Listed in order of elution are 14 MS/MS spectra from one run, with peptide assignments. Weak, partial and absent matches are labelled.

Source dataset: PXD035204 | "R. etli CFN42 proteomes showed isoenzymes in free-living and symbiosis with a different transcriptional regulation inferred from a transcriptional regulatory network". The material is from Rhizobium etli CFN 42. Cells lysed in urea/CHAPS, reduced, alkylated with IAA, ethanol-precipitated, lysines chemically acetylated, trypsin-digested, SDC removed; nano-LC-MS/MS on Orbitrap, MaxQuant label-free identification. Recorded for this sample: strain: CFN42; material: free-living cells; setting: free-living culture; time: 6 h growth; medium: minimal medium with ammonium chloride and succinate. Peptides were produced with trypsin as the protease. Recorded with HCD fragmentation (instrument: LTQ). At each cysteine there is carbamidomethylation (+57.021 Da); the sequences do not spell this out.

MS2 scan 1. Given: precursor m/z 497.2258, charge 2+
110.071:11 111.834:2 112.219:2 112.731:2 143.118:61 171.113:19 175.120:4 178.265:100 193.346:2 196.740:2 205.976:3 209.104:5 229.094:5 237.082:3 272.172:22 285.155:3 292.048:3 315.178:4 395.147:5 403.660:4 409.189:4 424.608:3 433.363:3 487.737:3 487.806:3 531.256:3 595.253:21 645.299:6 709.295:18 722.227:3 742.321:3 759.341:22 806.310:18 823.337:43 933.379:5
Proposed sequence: AVNNGEM(+15.99)SR [0.85]; else none of these [0.15]
Modified residues: oxidation on M7
Error: +2.5 ppm
Intensity explained: 55%
Fragment matches: 143.118 (a2) | 171.113 (b2) | 175.120 (y1) | 229.094 (internal NN) | 285.155 (b3) | 403.660 (y7-NH3++) | 409.189 (y3) | 531.256 (y5-CH4SO) | 595.253 (y5) | 645.299 (y6-CH4SO) | 709.295 (y6) | 759.341 (y7-CH4SO) | 806.310 (y7-NH3) | 823.337 (y7)

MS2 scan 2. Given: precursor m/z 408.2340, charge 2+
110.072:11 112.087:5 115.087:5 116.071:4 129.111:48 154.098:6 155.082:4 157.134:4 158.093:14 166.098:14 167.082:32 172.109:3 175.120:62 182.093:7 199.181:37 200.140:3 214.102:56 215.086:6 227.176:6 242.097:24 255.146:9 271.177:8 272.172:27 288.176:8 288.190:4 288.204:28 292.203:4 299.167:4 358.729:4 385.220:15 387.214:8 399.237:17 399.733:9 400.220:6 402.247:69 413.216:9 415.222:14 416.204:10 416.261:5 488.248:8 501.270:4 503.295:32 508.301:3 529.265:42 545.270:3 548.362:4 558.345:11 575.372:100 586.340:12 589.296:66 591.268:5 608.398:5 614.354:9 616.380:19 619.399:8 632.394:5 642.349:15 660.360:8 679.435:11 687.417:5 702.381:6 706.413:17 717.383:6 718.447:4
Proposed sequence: LITSEPR [0.85]; else none of these [0.15]
Modified residues: none
Error: -1.7 ppm
Intensity explained: 24%
Fragment matches: 112.087 (Imm-R-NH3) | 158.093 (y1-NH3) | 175.120 (y1) | 199.181 (a2) | 227.176 (b2) | 255.146 (y2-NH3) | 272.172 (y2) | 488.248 (y4) | 589.296 (y5) | 702.381 (y6)

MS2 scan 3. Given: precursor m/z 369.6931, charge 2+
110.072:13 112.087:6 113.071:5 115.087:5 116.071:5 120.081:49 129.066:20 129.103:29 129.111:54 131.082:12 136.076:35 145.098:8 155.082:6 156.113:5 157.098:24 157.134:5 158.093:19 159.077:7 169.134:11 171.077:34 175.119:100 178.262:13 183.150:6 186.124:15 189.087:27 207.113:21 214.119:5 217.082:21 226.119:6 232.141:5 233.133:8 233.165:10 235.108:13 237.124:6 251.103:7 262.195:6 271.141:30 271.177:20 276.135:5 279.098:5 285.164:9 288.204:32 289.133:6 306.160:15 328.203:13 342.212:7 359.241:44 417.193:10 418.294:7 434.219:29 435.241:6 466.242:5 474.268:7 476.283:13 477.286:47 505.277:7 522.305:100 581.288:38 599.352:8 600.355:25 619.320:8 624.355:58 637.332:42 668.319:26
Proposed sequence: not identified

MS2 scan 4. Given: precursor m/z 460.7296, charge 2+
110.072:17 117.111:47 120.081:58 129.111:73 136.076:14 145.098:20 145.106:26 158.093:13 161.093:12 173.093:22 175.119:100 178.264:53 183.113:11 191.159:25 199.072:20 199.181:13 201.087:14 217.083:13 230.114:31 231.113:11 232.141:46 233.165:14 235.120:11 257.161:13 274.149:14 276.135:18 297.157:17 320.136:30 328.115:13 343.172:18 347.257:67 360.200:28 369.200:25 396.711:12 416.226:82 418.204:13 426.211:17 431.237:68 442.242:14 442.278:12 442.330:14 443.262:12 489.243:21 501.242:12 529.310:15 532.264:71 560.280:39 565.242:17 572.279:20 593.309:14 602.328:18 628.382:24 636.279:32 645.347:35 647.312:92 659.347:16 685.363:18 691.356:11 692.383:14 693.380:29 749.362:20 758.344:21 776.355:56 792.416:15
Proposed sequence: no reliable match

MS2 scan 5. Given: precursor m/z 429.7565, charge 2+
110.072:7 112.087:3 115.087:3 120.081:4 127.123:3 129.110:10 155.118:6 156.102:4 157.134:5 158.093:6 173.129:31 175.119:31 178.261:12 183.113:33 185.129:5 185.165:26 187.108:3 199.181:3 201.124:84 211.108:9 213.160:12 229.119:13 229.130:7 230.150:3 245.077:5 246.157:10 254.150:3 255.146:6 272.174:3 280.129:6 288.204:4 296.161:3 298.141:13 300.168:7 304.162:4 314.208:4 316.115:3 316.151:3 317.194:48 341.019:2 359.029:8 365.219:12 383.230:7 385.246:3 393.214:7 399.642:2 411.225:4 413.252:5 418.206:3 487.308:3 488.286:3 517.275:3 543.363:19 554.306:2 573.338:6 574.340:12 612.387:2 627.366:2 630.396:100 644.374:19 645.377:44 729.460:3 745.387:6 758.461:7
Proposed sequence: EVSIIAAR [0.95]
Modified residues: none
Error: +1.6 ppm
Intensity explained: 53%
Fragment matches: 112.087 (Imm-R-NH3) | 157.134 (internal IA-CO) | 158.093 (y1-NH3) | 175.119 (y1) | 185.129 (internal IA) | 187.108 (internal VS) | 201.124 (a2) | 211.108 (b2-H2O) | 229.119 (b2) | 229.130 (y2-NH3) | 246.157 (y2) | 298.141 (b3-H2O) | 300.168 (y3-NH3) | 314.208 (internal SII) | 316.151 (b3) | 317.194 (y3) | 385.246 (internal SIIA) | 411.225 (b4-H2O) | 413.252 (y4-NH3) | 543.363 (y5) | 612.387 (y6-H2O) | 630.396 (y6) | 729.460 (y7)

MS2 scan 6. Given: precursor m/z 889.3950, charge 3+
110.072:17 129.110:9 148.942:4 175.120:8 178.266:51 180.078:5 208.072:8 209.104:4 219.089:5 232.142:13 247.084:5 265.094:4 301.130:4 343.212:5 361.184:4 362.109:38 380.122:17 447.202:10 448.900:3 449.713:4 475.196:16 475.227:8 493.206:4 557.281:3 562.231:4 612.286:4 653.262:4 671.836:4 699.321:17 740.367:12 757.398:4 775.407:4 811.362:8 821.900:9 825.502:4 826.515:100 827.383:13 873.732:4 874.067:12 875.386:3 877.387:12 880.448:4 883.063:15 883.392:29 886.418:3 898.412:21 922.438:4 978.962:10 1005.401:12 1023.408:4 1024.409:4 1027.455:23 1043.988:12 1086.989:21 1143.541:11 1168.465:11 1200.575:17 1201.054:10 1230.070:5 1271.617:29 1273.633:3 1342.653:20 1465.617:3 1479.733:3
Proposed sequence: no peptide assigned

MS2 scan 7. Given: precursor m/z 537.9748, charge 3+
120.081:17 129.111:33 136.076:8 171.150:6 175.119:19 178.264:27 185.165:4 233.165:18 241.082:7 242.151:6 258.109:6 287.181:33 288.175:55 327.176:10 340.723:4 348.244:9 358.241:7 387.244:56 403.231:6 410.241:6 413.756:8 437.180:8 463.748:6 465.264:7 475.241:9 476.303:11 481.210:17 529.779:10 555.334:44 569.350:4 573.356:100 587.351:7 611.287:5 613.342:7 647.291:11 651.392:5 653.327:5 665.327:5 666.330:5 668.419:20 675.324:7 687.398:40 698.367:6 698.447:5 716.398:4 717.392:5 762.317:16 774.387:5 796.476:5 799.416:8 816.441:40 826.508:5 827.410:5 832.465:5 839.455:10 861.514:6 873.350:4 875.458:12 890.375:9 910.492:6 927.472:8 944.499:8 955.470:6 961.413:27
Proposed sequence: none found

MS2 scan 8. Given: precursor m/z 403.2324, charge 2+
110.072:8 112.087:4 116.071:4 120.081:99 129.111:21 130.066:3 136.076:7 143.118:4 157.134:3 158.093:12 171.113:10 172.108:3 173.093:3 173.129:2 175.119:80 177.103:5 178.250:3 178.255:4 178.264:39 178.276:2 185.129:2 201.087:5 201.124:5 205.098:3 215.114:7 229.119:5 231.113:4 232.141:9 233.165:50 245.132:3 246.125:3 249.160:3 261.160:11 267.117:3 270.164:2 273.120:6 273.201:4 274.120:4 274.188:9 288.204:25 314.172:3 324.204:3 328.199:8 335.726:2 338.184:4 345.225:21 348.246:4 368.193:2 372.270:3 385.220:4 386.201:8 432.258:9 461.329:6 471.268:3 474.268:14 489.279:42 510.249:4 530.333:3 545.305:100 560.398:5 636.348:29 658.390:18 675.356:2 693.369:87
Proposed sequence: FLAELGR [0.95]
Modified residues: none
Error: +1.1 ppm
Intensity explained: 54%
Fragment matches: 112.087 (Imm-R-NH3) | 120.081 (Imm-F) | 143.118 (internal LG-CO) | 157.134 (internal LA-CO) | 158.093 (y1-NH3) | 171.113 (internal LG) | 173.093 (internal AE-CO) | 175.119 (y1) | 185.129 (internal LA) | 201.087 (internal AE) | 215.114 (y2-NH3) | 232.141 (y2) | 233.165 (a2) | 261.160 (b2) | 314.172 (internal LAE) | 328.199 (y3-NH3) | 345.225 (y3) | 474.268 (y4) | 545.305 (y5) | 658.390 (y6)

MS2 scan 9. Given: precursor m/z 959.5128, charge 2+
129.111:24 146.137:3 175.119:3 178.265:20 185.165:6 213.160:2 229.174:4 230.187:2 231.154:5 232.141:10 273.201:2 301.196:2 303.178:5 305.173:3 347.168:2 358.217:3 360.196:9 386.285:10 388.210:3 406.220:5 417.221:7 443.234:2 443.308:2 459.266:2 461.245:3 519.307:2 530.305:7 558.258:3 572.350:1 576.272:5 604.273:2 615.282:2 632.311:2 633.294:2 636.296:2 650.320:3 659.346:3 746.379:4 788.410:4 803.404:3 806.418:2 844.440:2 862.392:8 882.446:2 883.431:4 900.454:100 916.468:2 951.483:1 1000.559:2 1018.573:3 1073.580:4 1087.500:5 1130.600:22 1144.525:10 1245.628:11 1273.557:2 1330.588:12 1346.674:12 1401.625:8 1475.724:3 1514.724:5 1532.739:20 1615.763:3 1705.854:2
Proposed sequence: unidentified

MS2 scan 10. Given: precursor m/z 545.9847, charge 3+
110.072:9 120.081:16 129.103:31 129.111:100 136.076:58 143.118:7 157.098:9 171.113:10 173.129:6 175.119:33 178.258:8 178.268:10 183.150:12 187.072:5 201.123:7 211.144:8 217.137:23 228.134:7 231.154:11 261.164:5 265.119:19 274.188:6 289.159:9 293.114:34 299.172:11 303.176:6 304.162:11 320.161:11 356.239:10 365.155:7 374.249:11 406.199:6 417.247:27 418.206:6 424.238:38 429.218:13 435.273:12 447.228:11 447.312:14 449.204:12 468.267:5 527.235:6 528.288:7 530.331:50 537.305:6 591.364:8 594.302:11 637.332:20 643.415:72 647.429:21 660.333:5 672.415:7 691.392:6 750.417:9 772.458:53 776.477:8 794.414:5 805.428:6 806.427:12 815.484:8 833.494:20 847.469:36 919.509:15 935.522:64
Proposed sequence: unknown
Seems to contain ions of: GVYEILLER (2+, m/z 546.31): 157.098 (b2) | 175.119 (y1) | 304.162 (y2) | 320.161 (b3) | 417.247 (y3) | 449.204 (b4) | 530.331 (y4) | 643.415 (y5) | 772.458 (y6) | 935.522 (y7)

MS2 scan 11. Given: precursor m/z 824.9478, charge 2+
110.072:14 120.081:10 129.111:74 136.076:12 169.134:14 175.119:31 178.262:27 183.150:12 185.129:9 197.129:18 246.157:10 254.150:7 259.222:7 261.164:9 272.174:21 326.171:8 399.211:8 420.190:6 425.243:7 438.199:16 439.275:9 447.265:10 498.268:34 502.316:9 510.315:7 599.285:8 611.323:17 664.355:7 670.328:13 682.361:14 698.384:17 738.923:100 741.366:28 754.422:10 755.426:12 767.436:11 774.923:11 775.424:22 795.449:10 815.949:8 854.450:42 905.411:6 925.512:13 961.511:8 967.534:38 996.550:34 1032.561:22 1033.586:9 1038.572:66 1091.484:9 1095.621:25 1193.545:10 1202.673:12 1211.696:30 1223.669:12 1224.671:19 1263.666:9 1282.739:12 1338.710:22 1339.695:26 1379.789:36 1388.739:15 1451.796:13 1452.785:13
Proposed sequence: unidentified

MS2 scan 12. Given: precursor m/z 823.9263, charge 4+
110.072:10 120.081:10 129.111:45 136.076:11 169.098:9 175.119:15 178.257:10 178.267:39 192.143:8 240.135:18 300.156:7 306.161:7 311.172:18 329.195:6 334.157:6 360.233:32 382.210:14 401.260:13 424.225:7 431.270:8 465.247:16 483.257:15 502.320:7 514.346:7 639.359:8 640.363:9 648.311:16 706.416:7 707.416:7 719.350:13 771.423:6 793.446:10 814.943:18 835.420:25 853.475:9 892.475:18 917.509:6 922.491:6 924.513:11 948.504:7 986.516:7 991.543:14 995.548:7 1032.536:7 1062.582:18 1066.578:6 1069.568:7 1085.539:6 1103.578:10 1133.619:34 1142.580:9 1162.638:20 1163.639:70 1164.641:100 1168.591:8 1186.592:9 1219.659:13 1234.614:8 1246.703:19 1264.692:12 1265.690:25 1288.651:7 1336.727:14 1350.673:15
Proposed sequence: no confident match

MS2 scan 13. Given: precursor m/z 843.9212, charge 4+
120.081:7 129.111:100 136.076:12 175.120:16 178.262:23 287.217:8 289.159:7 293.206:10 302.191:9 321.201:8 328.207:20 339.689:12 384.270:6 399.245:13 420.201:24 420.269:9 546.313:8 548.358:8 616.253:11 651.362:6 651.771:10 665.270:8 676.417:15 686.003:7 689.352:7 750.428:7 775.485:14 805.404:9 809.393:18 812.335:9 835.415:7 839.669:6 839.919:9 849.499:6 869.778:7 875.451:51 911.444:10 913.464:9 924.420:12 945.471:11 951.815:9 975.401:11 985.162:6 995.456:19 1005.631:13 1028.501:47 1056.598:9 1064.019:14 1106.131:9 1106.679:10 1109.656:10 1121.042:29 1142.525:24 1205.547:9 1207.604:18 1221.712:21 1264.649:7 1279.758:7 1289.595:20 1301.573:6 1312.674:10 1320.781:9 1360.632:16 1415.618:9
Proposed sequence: no reliable match

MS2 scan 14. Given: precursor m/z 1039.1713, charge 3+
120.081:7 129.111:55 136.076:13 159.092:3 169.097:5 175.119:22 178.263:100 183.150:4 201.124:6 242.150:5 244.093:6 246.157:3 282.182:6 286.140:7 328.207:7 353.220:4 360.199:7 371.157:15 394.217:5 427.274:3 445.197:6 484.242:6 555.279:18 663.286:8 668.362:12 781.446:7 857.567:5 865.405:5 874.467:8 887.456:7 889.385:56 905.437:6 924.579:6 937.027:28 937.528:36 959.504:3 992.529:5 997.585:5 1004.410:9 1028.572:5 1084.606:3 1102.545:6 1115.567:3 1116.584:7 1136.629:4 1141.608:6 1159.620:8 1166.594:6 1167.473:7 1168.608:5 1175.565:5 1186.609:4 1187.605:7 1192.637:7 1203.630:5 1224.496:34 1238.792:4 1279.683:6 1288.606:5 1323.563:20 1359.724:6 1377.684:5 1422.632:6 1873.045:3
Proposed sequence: DSPAIAIIQTLQDAGAQVVGYDPEGMDNAR [0.99]
Modified residues: none
Error: -0.2 ppm
Intensity explained: 38%
Fragment matches: 136.076 (Imm-Y) | 175.119 (y1) | 244.093 (internal DAG) | 246.157 (y2) | 282.182 (internal PAI) | 353.220 (internal PAIA) | 360.199 (y3) | 371.157 (b4) | 445.197 (y8++) | 484.242 (b5) | 555.279 (b6) | 663.286 (y6) | 668.362 (b7) | 781.446 (b8) | 889.385 (y8) | 1004.410 (y9) | 1167.473 (y10) | 1224.496 (y11) | 1323.563 (y12) | 1422.632 (y13)